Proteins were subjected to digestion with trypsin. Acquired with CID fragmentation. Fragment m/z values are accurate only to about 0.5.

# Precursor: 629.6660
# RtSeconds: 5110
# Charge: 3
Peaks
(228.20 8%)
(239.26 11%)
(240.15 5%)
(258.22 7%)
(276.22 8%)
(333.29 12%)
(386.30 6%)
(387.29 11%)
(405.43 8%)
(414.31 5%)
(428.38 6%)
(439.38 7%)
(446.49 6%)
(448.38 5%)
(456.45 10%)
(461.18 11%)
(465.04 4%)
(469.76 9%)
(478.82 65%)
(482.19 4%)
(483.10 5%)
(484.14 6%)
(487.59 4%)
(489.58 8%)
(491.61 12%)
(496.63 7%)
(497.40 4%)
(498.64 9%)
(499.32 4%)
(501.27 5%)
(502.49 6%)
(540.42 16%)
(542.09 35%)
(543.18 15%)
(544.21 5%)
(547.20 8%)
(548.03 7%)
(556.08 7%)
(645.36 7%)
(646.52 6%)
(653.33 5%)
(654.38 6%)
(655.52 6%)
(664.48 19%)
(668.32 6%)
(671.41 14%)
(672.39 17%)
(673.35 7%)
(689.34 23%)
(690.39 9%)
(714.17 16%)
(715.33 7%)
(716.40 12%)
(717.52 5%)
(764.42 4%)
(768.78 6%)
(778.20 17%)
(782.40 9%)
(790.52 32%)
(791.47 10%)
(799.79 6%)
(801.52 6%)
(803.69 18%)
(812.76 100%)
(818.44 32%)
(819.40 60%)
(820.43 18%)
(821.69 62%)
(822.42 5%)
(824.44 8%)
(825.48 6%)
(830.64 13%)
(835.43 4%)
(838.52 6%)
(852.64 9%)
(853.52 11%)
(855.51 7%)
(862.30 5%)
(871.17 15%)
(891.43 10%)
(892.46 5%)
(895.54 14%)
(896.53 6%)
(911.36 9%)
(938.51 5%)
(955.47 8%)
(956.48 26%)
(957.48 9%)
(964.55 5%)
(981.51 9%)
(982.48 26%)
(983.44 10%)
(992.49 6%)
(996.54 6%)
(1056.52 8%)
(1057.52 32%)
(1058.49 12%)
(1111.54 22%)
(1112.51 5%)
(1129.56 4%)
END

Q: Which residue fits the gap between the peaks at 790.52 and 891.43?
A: It works out to 100.91, which fits threonine (T) (residue mass 101.05).

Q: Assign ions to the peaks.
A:
821.69  y14-H2O++
790.52  y6
689.34  y5
664.48  b12++
778.20  b14++
672.39  y5-NH3
540.42  b10-H2O++
714.17  b13++
871.17  b15++
671.41  y5-H2O
895.54  b8
830.64  y14++
333.29  y2
461.18  y3
891.43  y7
791.47  y6 isotope
690.39  y5 isotope
824.44  b7
228.20  b2
673.35  y5-NH3 isotope
992.49  y8
896.53  b8 isotope
825.48  b7 isotope
996.54  b9
653.33  y11++
892.46  y7 isotope
448.38  b8++

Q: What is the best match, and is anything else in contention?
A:
* VKPQEELATTTEVQWK (99%)